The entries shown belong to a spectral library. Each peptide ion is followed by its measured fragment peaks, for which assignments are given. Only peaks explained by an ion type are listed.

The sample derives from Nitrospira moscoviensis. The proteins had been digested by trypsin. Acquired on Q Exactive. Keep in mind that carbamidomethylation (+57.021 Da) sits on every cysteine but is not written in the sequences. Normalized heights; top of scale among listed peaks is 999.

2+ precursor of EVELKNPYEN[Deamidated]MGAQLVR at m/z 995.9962
175.118[165] <y1>
201.122[233] <a2>
211.107[269] <b2-H2O>
215.137[30] <int EL-CO>
229.117[250] <b2>
242.185[171] <int LK>
243.130[81] <int EL>
340.149[248] <b3-H2O>
342.201[26] <int VEL>
353.218[25] <int ELK-H2O>
356.229[61] <int LKN>
358.159[579] <b3>
371.230[40] <int ELK>
387.270[39] <y3>
390.163[29] <int PYE>
443.251[46] <a4>
453.232[43] <b4-H2O>
471.242[95] <b4>
485.271[41] <int ELKN>
515.325[33] <y4>
586.367[35] <y5>
599.337[37] <b5>
643.383[131] <y6>
695.368[205] <b6-H2O>
696.363[159] <b6-NH3>
713.378[186] <b6>
760.880[24] <y13 2+>
761.383[30] <y13 2+ iso1>
774.424[999] <y7>
872.435[47] <y8-NH3>
889.452[302] <y8>
987.480[56] <precursor-NH3 2+>
1018.497[105] <y9>
1181.552[73] <y10>
1260.609[30] <y11-H2O>
1261.589[35] <y11-NH3>
1278.609[928] <y11>
1374.654[35] <y12-H2O>
1375.630[84] <y12-NH3>
1392.654[467] <y12>
1520.742[104] <y13>
Conf.: very high, 99%

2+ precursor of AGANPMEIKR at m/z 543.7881
84.081[23] <immonium K-NH3>
86.097[52] <immonium L/I>
87.055[164] <immonium N>
101.071[109] <a2>
104.053[29] <immonium M>
129.065[447] <b2>
158.092[62] <y1-NH3>
175.118[310] <y1>
182.091[18] <b3-H2O>
186.086[250] <int AN>
200.102[308] <b3>
212.102[23] <int NP>
229.099[76] <int PM>
243.107[151] <int GAN>
261.089[17] <int ME>
286.150[55] <a4>
286.186[28] <y2-NH3>
297.118[17] <b4-NH3>
303.212[64] <y2>
314.144[127] <b4>
338.693[37] <y5 2+>
358.141[98] <int PME>
378.216[20] <y6-H2O 2+>
387.218[483] <y6 2+>
394.170[29] <b5-NH3>
399.270[15] <y3-NH3>
416.296[124] <y3>
435.236[18] <y7-H2O 2+>
435.727[79] <y7-NH3 2+>
444.240[83] <y7 2+>
471.226[38] <int PMEI>
508.266[25] <y9 2+>
527.329[22] <y4-H2O>
599.323[18] <int PMEIK>
676.378[177] <y5>
755.416[20] <y6-H2O>
756.404[52] <y6-NH3>
773.430[999] <y6>
870.445[56] <y7-NH3>
887.471[97] <y7>
958.506[21] <y8>
998.501[17] <y9-NH3>
Conf.: very high, 99%